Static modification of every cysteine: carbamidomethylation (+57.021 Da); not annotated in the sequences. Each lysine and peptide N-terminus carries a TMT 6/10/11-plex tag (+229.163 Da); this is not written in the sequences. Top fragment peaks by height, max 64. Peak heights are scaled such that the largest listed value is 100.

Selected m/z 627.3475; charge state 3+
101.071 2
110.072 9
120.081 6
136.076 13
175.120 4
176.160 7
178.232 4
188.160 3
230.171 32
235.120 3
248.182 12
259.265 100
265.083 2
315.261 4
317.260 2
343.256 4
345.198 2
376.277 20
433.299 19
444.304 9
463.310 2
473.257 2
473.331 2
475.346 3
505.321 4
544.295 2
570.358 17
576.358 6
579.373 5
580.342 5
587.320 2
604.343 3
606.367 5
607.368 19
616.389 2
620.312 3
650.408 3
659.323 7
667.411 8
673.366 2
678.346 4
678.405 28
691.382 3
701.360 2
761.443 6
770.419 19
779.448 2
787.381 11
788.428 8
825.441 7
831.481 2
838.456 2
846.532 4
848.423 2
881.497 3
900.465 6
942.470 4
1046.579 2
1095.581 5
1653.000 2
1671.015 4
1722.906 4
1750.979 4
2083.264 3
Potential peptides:
* NEADQLVFQTEK (highly likely)
Matched intensity: 20%
Neutral mass: 1879.021 Da
Annotated peaks: 376.277 y1; 505.321 y2; 606.367 y3; 881.497 y5; 473.257 b2; 544.295 b3; 659.323 b4; 787.381 b5; 900.465 b6; 101.071 Imm-Q; 120.081 Imm-F; 230.171 cleaved tag

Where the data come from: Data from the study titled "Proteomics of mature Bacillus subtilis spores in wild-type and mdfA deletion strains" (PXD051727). The sample material stems from Bacillus subtilis PY79. Sample conditions: strain: PY79; material: mature spores; extract: high pH reversed-phase peptide fraction; fraction: 4. Digestion was done with trypsin. Data acquired on Orbitrap Fusion.